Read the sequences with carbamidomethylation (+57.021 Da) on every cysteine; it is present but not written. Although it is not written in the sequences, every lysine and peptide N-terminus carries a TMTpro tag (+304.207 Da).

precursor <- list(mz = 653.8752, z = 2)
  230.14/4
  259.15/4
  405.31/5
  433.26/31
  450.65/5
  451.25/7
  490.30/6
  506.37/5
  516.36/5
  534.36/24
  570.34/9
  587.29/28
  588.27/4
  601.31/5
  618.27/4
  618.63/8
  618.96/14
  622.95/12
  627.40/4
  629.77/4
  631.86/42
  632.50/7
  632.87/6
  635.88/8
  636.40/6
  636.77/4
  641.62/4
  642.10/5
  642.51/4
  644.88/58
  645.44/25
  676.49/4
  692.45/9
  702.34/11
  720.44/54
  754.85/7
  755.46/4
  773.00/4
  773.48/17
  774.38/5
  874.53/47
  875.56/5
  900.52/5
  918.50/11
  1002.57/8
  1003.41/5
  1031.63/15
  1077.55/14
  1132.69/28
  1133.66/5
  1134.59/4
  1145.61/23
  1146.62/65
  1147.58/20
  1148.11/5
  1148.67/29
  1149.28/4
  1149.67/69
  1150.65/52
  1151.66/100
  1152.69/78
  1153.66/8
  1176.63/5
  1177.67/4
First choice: QTWPTLTR (prob. 0.99)
Modifications: only the fixed ones | Explained intensity: 36% | Backbone bonds with an ion: 7 of 7 | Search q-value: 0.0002 | Protein match: Peptidase S33 tripeptidyl aminopeptidase-like C-terminal domain-containing protein (KY5_5291c, A0A291QF19) | Measured neutral mass: 1305.736 Da | Residues whose order the peaks leave open: none
Assigned peaks:
mz,ion
644.88,precursor-H2O++
720.44,b(3)
874.53,y(7)
433.26,b(1)
1132.69,b(7)
587.29,y(5)
534.36,b(2)
773.48,y(6)
1031.63,b(6)
702.34,b(3)-H2O
918.50,b(5)
570.34,y(5)-NH3
692.45,a(3)
490.30,y(4)
405.31,a(1)
506.37,a(2)
900.52,b(5)-H2O
875.56,y(7) isotope
1133.66,b(7) isotope
516.36,b(2)-H2O
774.38,y(6) isotope
755.46,y(6)-H2O
588.27,y(5) isotope
259.15,y(2)-NH3

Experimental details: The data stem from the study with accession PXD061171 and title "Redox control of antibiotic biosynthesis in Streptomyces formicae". Sample from Streptomyces formicae. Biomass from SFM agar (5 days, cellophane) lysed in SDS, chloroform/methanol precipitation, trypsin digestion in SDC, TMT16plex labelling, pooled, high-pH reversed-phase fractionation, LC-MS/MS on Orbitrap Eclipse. Experimental condition: material: whole-cell biomass; medium: SFM agar; time: 5 days growth. The digest was prepared with trypsin. The mass spectrometer used was Orbitrap Eclipse, with CID as the fragmentation method. Expect fragment mass errors of up to 0.5 m/z.